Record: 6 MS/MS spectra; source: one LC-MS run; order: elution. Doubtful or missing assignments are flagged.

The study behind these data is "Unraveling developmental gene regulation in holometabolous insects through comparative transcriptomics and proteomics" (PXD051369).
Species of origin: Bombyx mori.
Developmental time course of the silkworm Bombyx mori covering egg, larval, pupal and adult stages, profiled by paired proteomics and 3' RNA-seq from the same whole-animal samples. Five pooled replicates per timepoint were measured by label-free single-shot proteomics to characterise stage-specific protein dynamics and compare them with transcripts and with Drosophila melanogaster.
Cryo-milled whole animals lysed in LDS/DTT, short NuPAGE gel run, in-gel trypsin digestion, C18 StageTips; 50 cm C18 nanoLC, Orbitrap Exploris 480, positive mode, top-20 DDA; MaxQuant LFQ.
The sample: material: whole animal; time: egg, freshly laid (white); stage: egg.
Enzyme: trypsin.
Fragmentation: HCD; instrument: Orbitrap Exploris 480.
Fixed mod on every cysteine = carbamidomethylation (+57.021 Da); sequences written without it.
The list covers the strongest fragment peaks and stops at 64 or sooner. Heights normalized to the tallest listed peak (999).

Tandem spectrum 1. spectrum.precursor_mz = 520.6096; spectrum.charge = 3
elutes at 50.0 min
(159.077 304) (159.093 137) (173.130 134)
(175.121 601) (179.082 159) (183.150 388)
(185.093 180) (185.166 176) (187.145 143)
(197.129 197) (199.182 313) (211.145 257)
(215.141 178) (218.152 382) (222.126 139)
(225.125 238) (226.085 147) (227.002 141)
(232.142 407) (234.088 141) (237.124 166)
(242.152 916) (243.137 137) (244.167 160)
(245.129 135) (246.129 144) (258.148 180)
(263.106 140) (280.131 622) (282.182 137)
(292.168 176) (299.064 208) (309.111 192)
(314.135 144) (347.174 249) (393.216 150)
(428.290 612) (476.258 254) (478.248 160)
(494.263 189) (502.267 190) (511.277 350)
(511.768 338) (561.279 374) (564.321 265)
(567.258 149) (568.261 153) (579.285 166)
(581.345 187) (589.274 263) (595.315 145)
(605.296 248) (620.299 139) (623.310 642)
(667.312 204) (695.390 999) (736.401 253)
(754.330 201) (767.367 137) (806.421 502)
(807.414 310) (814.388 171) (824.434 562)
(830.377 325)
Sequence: KYTTELENH[Oxidation]PLAK
Est. probability: 75%
Not ruled out: something else (25%)
Annotation: y6 (695.390) | b5 (623.310) | y4 (428.290) | y7 (824.434) | y7-H2O (806.421) | y2 (218.152) | y7-NH3 (807.414) | y5-NH3 (564.321) | b4-H2O (476.258) | b5-H2O (605.296) | b4 (494.263) | y5 (581.345) | b2 (292.168) | int. NH[Oxidation]PL (478.248) | b3 (393.216) | a5 (595.315) | int. PLA (282.182)

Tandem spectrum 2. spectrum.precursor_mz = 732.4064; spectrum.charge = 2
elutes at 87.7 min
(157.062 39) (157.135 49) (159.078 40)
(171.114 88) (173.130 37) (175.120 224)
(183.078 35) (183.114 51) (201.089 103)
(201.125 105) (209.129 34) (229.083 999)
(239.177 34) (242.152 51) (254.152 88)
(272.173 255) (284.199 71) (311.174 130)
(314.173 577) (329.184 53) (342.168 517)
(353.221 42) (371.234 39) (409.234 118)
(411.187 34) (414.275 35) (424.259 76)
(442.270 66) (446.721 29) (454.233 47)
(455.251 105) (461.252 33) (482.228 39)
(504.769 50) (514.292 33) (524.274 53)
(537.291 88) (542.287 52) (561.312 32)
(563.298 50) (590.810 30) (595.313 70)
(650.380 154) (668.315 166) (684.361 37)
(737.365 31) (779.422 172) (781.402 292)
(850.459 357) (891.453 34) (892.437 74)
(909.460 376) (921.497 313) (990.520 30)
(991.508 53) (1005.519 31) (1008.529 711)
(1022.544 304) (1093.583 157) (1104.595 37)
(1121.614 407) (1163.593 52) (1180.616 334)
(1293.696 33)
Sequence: GLISALQLD[Dehydrated]TSAHR
Est. probability: 35%
Not ruled out: GLISALQLDT[Dehydrated]SAHR (25%); GLISALQLDTS[Dehydrated]AHR (20%)
These differ only in where the modification sits.
Annotation, assuming the first: y8 (909.460) | y11 (1180.616) | y9 (1022.544) | y7 (781.402) | y1 (175.120) | y6 (668.315) | y10 (1093.583) | b2 (171.114) | b5-H2O (424.259) | y8-NH3 (892.437) | b3 (284.199) | b5 (442.270) | y11-NH3 (1163.593) | b4-H2O (353.221) | b4 (371.234) | a5 (414.275) | y8-H2O (891.453) | y12 (1293.696) | y9-NH3 (1005.519) | y11(2+) (590.810) | y8-NH3(2+) (446.721)

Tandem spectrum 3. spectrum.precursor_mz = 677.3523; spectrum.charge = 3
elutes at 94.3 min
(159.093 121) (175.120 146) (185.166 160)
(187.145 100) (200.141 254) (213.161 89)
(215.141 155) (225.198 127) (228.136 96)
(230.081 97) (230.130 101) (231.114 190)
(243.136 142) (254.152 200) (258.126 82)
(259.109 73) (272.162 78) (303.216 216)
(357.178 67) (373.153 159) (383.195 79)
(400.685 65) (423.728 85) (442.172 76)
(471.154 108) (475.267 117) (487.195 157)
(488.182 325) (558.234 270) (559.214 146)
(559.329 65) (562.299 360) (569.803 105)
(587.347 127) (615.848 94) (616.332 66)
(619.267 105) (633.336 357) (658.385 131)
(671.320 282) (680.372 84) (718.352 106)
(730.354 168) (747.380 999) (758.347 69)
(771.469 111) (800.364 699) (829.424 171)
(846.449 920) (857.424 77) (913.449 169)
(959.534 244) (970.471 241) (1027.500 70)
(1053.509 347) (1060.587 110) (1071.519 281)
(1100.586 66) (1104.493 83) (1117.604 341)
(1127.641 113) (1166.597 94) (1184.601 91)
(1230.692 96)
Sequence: QFNDALE[Dehydrated]LGTIVNASGDRK
Est. probability: 60%
Not ruled out: QFND[Dehydrated]ALELGTIVNASGDRK (5%); something else (35%)
These differ only in where the modification sits.
Annotation, assuming the first: y7 (747.380) | y8 (846.449) | b7 (800.364) | y5 (562.299) | y6 (633.336) | b10-H2O (1053.509) | y11 (1117.604) | b4-NH3 (488.182) | b6-H2O (671.320) | b10 (1071.519) | b5-H2O (558.234) | y9 (959.534) | b9 (970.471) | y2 (303.216) | int. LGT-H2O (254.152) | y8-NH3 (829.424) | b8 (913.449) | y7-NH3 (730.354) | int. IV-CO (185.166) | b3-NH3 (373.153) | b4-H2O (487.195) | int. TI (215.141) | b5-NH3 (559.214) | y4 (475.267) | y10 (1060.587) | int. TI-CO (187.145) | int. ND (230.081) | y12 (1230.692) | y12(2+) (615.848) | b11-H2O (1166.597) | b11 (1184.601) | int. IV (213.161) | y8(2+) (423.728) | b2-H2O (258.126) | int. E[Dehydrated]LGT (383.195) | int. LGT (272.162) | b2-NH3 (259.109) | y11-NH3 (1100.586)

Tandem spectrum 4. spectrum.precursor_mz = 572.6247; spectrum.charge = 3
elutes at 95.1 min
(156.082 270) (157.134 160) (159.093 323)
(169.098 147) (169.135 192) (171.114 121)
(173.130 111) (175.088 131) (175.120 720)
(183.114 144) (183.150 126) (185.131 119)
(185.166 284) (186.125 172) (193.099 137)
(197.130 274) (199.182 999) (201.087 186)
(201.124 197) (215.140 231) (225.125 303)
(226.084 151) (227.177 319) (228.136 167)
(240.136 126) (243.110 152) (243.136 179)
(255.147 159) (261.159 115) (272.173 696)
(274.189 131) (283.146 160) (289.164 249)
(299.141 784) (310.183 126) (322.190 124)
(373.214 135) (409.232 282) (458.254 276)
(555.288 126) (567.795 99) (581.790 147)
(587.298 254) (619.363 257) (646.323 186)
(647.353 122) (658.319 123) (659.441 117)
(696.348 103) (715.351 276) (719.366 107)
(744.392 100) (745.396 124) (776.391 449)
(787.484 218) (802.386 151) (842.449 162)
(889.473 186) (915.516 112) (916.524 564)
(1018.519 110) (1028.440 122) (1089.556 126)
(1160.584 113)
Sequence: NQEAIAAEIGFFH[Oxidation]PR
Est. probability: 30%
Not ruled out: something else (70%)
Annotation: y1 (175.120) | y2 (272.173) | y6 (776.391) | y7 (889.473) | y2-NH3 (255.147) | b2 (243.110) | b2-NH3 (226.084) | y9 (1089.556) | y10 (1160.584) | y8 (1018.519) | y5 (719.366)

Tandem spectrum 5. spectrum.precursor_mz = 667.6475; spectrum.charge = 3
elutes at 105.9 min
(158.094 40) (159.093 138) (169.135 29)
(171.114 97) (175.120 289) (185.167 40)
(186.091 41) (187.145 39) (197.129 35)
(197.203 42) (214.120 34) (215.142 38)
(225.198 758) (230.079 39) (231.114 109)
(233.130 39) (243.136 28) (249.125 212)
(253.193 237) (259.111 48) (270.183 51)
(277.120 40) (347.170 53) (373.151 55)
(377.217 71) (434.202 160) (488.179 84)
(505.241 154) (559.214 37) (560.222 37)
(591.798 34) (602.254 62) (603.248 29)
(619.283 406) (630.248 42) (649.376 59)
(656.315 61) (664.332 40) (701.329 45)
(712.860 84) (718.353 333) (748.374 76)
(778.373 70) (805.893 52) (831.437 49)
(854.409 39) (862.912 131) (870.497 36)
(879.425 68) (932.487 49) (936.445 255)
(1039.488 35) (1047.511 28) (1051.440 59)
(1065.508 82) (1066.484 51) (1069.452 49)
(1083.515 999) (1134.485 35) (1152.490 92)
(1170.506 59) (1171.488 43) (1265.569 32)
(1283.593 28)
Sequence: EFNDALELDTIVNASGDR with a sodium ion in place of a proton (+21.982 Da) (unlocalised)
Est. probability: 90%
Not ruled out: none
Annotation: y6 (619.283) | y7 (718.353) | y1 (175.120) | y17(2+) (936.445) | a2 (249.125) | y4 (434.202) | y5 (505.241) | y16(2+) (862.912) | b10-H2O (1152.490) | y13(2+) (712.860) | b4-H2O (488.179) | y14(2+) (748.374) | y6-NH3 (602.254) | y12(2+) (656.315) | b10 (1170.506) | b9-H2O (1051.440) | b3-H2O (373.151) | y3 (347.170) | y15(2+) (805.893) | y8 (831.437) | b9 (1069.452) | y9 (932.487) | b2-H2O (259.111) | y7-NH3 (701.329) | b2 (277.120) | y1-NH3 (158.094) | int. ND (230.079) | int. TI-CO (187.145) | int. TI (215.142) | b5-H2O (559.214) | int. TI-H2O (197.129) | int. VN (214.120) | b11-H2O (1265.569) | y10 (1047.511) | b11 (1283.593)

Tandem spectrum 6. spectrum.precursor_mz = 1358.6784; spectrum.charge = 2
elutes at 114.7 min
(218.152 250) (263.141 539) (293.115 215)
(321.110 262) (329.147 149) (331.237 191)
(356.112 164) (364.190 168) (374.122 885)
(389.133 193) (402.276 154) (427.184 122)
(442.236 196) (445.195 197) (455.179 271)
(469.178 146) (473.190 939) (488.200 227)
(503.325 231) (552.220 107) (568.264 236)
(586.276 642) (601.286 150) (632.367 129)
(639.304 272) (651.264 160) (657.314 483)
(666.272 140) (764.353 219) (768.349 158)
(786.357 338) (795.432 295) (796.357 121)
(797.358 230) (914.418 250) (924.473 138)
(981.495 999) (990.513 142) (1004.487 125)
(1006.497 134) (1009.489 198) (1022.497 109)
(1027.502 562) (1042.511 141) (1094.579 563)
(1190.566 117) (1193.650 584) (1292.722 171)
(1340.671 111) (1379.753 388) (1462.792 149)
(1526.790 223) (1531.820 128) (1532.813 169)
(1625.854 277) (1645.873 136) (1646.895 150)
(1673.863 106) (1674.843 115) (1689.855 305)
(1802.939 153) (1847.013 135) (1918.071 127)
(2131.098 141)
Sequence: [Acetyl]-TDDVLAEQLYM[Oxidation]SVVIGEYETAIAK
Est. probability: 85%
Not ruled out: something else (15%)
Annotation: y9 (981.495) | b4 (473.190) | b3 (374.122) | b5 (586.276) | y11 (1193.650) | y10 (1094.579) | b9 (1027.502) | b6 (657.314) | y13 (1379.753) | b7 (786.357) | y15 (1689.855) | y7 (795.432) | y15-CH4SO (1625.854) | b6-H2O (639.304) | b4-H2O (455.179) | y2 (218.152) | b8 (914.418) | b5-H2O (568.264) | y5 (503.325) | y14 (1526.790) | int. EY (293.115) | b9-H2O (1009.489) | a4 (445.195) | int. LAEQ (442.236) | y3 (331.237) | y12 (1292.722) | b3-H2O (356.112) | b7-H2O (768.349) | y4 (402.276) | y16 (1802.939) | int. AEQ (329.147) | y14-CH4SO (1462.792) | y19 (2131.098) | y8 (924.473) | y6 (632.367) | b10 (1190.566)